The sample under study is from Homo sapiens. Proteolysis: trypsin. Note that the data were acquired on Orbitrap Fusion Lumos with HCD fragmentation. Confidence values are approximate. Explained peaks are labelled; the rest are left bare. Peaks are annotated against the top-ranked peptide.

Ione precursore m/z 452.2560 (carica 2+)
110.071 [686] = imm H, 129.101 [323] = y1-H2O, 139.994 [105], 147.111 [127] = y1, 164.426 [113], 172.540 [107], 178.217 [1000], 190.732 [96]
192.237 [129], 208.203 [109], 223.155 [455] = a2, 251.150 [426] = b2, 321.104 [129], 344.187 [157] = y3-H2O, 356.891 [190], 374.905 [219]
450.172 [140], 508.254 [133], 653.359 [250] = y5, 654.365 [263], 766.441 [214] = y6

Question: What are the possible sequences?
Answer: HLYKTNK
Chance of being right: 90%

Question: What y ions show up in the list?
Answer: y1, y5 and y6.

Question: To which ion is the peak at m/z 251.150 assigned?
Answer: The signal at m/z 251.150 is annotated b2: the first 2 residues (HL), charge 1+.